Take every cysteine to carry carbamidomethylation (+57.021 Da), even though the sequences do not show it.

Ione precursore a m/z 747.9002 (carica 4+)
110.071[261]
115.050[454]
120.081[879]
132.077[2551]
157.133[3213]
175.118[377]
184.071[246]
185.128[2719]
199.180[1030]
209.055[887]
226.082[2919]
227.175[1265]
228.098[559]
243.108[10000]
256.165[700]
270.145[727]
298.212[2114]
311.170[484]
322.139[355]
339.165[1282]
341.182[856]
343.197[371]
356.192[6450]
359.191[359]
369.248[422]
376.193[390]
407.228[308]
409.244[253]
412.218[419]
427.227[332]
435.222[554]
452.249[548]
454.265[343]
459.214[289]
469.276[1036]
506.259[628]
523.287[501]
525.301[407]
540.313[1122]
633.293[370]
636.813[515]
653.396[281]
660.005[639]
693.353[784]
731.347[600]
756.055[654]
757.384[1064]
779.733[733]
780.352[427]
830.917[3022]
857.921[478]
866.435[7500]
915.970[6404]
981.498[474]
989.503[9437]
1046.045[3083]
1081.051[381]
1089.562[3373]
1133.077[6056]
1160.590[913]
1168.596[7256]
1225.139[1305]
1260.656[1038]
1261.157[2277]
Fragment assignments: 175.118: y1 +R, 376.193: y3 +NS, 633.293: y5 +QE, 459.214: y7++ +HF, 636.813: y10++ +RAQ, 693.353: y11++ +L, 757.384: y12++ +Q, 830.917: y13++ +F, 866.435: y14++ +A, 915.970: y15++ +V, 989.503: y16++ +F, 660.005: y16+++, 1046.045: y17++ +L, 1089.562: y18++ +S, 1133.077: y19++ +S, 1168.596: y20++ +A, 1225.139: y21++ +I, 1260.656: y22++ +A, 243.108: b2 +NQ, 356.192: b3 +L, 469.276: b4 +L, 540.313: b5 +A, 653.396: b6 +I, 857.921: y14-NH3++, 1081.051: y18-NH3++, 226.082: b2-NH3, 339.165: b3-NH3, 452.249: b4-NH3, 523.287: b5-NH3, 157.133: int. LA-CO, 185.128: int. LA, 199.180: int. LL-CO, 227.175: int. LL, 256.165: int. AIA, 298.212: int. LLA, 343.197: int. AIAS, 359.191: int. IASS, 369.248: int. LAIA, 435.222: int. SSLF, 110.071: imm H, 120.081: imm F, 1261.157: y22++ isotope
Proposed sequence: NQLLAIASSLFVAFQLRAQHFQENSR [0.99]
Modified residues: none | Calculated monoisotopic mass: 2987.5730 Da | Precursor error: -0.4 ppm | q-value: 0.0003 | Protein: Propionyl-CoA carboxylase alpha chain, mitochondrial (PCCA, P05165) | Position in protein: 523-548

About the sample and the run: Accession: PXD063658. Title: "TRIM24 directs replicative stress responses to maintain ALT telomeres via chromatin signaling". Origin (species): Homo sapiens. The sample: material: cells; extract: streptavidin pull-down of biotinylated proteins. Protease used: trypsin. Instrument: Orbitrap Fusion Lumos (fragmentation by HCD).